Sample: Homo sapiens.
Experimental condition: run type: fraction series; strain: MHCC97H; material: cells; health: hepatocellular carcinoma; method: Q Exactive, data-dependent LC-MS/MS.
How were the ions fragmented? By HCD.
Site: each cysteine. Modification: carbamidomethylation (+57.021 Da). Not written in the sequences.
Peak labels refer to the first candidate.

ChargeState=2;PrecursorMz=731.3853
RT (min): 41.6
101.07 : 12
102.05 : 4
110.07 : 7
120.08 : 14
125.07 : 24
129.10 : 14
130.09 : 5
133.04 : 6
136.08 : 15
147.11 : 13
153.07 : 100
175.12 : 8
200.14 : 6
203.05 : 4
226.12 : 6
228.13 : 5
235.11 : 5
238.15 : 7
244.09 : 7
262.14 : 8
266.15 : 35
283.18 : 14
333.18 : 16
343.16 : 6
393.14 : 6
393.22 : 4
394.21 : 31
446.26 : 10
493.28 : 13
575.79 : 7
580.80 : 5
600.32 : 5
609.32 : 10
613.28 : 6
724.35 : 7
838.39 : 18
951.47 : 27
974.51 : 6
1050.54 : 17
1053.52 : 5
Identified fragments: {"147.11": "y1+", "262.14": "y2+", "333.18": "y3+", "446.26": "y4+", "609.32": "y5+", "724.35": "y6+", "838.39": "y7+", "951.47": "y8+", "1050.54": "y9+", "129.10": "y1-H2O+", "130.09": "y1-NH3+", "580.80": "y10-H2O++", "153.07": "b2-H2O+", "266.15": "b3-H2O+", "394.21": "b4-H2O+", "493.28": "b5-H2O+", "200.14": "internal QV-CO", "228.13": "internal QV", "343.16": "internal LND", "393.14": "internal NDY", "101.07": "imm Q", "136.08": "imm Y"}
Putative IDs:
  (+42.01)-AGLQVLNDYLADK (high)
Mods: acetylation on the N-terminus
Chemical formula: C65H104N16O22
Mass error: +3.4 ppm
Intensity explained: 73%
Protein match: Elongation factor 1-beta (EEF1B2, P24534)
Precursor neutral mass: 1460.756 Da
Order not shown by the fragments: A1-Q4